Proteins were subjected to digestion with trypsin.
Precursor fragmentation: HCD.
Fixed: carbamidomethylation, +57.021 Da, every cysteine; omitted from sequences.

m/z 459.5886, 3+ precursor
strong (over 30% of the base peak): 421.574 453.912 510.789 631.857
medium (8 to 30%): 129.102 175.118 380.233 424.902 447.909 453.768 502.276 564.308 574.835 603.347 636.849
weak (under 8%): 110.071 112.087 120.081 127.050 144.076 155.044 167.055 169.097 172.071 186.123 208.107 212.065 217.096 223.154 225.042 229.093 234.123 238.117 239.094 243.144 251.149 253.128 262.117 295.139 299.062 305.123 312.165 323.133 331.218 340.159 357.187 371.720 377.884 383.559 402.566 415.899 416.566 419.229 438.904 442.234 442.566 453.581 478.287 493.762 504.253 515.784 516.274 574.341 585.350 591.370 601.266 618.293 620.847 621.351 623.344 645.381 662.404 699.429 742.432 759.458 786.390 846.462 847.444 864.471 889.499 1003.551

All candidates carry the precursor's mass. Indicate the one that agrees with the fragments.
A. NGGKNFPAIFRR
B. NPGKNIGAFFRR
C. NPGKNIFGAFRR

A; NGGKNFPAIFRR. The matched b and y ions number 17 for A, 4 for B and 4 for C.

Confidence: 99%
Fragment ions:
112.087 → imm(R-NH3)
120.081 → imm(F)
144.076 → a2
155.044 → b2-NH3
169.097 → internal-PA
172.071 → b2
175.118 → y1
186.123 → internal-GK
212.065 → b3-NH3
229.093 → b3
234.123 → internal-NF-CO
243.144 → internal-KN
262.117 → internal-NF
331.218 → y2
340.159 → b4-NH3
357.187 → b4
371.720 → y6-NH3 2+
380.233 → y6 2+
383.559 → y9 3+
402.566 → y10 3+
421.574 → y11 3+
453.581 → precursor-H2O 3+
453.768 → y7 2+
453.912 → precursor-NH3 3+
478.287 → y3
502.276 → y8-NH3 2+
510.789 → y8 2+
574.341 → y4-NH3
574.835 → y9 2+
585.350 → internal-PAIFR
591.370 → y4
601.266 → b6-NH3
603.347 → y10 2+
618.293 → b6
623.344 → y11-NH3 2+
631.857 → y11 2+
645.381 → y5-NH3
662.404 → y5
742.432 → y6-NH3
759.458 → y6
786.390 → b8
889.499 → y7-NH3
1003.551 → y8-NH3